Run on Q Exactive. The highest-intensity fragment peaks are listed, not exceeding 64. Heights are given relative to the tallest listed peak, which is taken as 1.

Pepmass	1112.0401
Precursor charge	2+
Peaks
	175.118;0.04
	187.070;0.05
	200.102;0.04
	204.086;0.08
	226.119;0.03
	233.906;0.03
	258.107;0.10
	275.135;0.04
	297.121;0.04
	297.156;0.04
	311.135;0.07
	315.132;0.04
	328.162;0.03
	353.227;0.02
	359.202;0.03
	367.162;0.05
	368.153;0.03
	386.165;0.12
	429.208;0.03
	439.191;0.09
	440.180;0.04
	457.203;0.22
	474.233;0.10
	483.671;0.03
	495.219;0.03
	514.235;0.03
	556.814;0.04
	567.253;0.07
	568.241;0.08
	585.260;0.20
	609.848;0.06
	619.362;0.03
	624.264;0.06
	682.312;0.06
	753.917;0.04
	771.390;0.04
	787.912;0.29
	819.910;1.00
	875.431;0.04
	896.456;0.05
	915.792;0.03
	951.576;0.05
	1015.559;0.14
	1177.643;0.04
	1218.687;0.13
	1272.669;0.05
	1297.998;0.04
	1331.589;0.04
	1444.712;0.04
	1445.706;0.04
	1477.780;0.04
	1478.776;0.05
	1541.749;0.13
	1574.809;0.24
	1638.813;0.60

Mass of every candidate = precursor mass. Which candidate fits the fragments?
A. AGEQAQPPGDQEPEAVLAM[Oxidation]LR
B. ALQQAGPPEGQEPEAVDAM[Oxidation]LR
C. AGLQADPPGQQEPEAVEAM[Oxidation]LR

A. Totals of matched b and y ions: 14 for A, 2 for B and 1 for C.

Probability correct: 0.99
Fragment ions:
ion	m/z
y(1)	175.12
y(5)	619.36
y(9)	1015.56
y(11)	1272.67
y(13)	1444.71
y(14)	1541.75
y(14) 2+	771.39
y(15)	1638.81
y(15) 2+	819.91
b(3)	258.11
b(4)	386.17
b(5)	457.20
b(6)	585.26
b(7)	682.31
y(14)-CH4SO	1477.78
y(15)-CH4SO	1574.81
y(15)-CH4SO 2+	787.91
y(16)-NH3 2+	875.43
b(4)-H2O	368.15
b(5)-H2O	439.19
b(5)-NH3	440.18
b(6)-H2O	567.25
b(6)-NH3	568.24
a(5)	429.21
GE internal	187.07
QA internal	200.10
QP internal	226.12
GEQ-H2O internal	297.12
AQP internal	297.16
GEQ internal	315.13
QAQ internal	328.16
PPGD internal	367.16
PPGDQ internal	495.22
PPGDQE internal	624.26
y(13) isotope	1445.71
y(14)-CH4SO isotope	1478.78